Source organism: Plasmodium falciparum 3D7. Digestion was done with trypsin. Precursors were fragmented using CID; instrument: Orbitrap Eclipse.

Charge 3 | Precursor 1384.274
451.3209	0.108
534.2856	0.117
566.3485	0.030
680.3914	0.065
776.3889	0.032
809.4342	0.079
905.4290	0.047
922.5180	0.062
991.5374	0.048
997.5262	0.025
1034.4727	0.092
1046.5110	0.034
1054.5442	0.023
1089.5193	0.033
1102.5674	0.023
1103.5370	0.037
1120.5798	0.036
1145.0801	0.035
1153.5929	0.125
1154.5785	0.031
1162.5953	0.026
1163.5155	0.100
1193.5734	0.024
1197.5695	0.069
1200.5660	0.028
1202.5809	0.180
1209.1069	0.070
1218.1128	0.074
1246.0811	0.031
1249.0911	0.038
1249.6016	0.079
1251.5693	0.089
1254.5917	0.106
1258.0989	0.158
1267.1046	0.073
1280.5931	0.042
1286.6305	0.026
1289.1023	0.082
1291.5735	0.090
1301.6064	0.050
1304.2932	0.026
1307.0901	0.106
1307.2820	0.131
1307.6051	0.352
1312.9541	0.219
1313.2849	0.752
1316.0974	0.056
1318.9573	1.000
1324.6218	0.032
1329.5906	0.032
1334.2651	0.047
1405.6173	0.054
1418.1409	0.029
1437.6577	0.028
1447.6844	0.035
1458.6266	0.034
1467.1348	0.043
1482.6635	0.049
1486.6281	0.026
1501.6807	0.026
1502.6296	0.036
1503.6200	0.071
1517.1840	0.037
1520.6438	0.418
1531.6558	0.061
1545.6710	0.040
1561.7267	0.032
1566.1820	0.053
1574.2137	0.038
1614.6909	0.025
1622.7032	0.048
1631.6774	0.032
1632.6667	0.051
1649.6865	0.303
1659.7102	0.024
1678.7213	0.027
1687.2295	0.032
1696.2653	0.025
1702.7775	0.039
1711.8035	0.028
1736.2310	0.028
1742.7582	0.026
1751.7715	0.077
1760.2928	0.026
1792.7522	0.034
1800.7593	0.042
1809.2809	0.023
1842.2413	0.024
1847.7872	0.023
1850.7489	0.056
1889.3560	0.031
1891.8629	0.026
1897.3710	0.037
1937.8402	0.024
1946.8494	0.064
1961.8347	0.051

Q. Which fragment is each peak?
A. b10 (1520.6438) | b11 (1649.6865) | y15-H3PO4²⁺ (1202.5809) | b2 (534.2856) | y1 (451.3209) | y16-H2O²⁺ (1307.0901) | b16²⁺ (1254.5917) | b7 (1163.5155) | b6 (1034.4727) | b8 (1291.5735) | y15²⁺ (1251.5693) | b17-H3PO4²⁺ (1289.1023) | y4 (809.4342) | y16-H3PO4²⁺ (1267.1046) | b10-NH3 (1503.6200) | b15²⁺ (1197.5695) | y3 (680.3914) | y5 (922.5180) | b20²⁺ (1531.6558) | y16²⁺ (1316.0974) | b25²⁺ (1850.7489) | b9 (1405.6173) | b14 (1961.8347) | b11-NH3 (1632.6667) | b20-H3PO4²⁺ (1482.6635) | b22-H3PO4²⁺ (1622.7032) | y6-H3PO4 (991.5374) | b5 (905.4290) | b19²⁺ (1467.1348) | y24-NH3²⁺ (1800.7593) | y10-H3PO4 (1545.6710) | y13-H3PO4²⁺ (1103.5370) | b10-H2O (1502.6296) | y7-H3PO4 (1120.5798) | y9-H2O (1458.6266) | y12-H3PO4²⁺ (1046.5110) | y6 (1089.5193) | b11-H2O (1631.6774) | y17-H3PO4²⁺ (1324.6218) | b4 (776.3889) | b23-H3PO4²⁺ (1687.2295) | y8-H2O (1329.5906) | b16-NH3²⁺ (1246.0811) | y2 (566.3485) | b19-H3PO4²⁺ (1418.1409) | b23²⁺ (1736.2310) | y24-H3PO4²⁺ (1760.2928) | y21-H2O²⁺ (1614.6909) | y23-H3PO4²⁺ (1696.2653) | y11-H3PO4 (1659.7102) | b25-NH3²⁺ (1842.2413) | b13 (1847.7872) | y24²⁺ (1809.2809)

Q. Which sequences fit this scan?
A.
1) [TMTpro]-NDQNEEEQNDEPTNK[TMTpro]NS[Phospho]EEES[Phospho]IENDK[TMTpro]: 0.99

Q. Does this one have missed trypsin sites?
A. It contains 1, located after K15.

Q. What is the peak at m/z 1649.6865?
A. The ion observed at m/z 1649.6865 is b11. It represents the first 11 residues (NDQNEEEQNDE), charge 1+.

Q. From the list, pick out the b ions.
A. b2, b4, b5, b6, b7, b8, b9, b10, b11, b13, b14, b15, b16, b19, b20, b23 and b25.

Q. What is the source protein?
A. Uncharacterized protein (PF3D7_0530000, Q8I3G7), residues 72 to 97.